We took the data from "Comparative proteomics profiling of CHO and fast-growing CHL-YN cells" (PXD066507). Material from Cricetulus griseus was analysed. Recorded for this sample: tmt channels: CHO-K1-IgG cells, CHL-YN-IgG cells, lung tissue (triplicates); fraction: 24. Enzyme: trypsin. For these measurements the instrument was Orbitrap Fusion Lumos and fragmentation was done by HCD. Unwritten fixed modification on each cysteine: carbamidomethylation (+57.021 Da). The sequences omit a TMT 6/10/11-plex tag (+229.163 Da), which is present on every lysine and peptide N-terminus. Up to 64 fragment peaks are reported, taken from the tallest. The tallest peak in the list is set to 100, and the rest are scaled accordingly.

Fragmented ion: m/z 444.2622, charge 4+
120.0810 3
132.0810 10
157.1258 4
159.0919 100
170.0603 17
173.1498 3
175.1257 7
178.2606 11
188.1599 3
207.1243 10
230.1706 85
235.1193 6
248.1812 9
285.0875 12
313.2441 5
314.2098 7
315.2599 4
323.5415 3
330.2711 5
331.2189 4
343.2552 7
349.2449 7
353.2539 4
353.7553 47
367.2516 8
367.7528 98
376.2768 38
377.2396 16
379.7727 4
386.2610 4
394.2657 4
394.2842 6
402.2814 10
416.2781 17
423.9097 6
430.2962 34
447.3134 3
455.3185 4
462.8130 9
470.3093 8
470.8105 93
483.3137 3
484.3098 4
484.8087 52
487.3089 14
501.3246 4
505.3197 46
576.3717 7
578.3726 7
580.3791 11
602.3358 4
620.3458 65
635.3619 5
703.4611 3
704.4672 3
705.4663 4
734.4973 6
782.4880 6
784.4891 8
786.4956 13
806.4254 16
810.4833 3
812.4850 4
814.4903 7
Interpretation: FKPHWDEK (0.99)
PTMs: only the fixed ones; Monoisotopic mass: 1773.0182 Da; Precursor error: +0.8 ppm; Peptide ends: one end was not made by the enzyme
Assignments: 120.0810 = immonium F; 159.0919 = immonium W; 207.1243 = internal-PH-28; 230.1706 = intact tag; 235.1193 = internal-PH; 323.5415 = b4^3; 349.2449 = a1; 367.7528 = b2^2; 376.2768 = y1; 377.2396 = b1; 416.2781 = b3^2; 423.9097 = b6^3; 455.3185 = internal-KP; 484.8087 = b4^2; 487.3089 = y2-18; 505.3197 = y2; 602.3358 = y3-18; 620.3458 = y3; 635.3619 = b6^2; 734.4973 = b2; 806.4254 = y4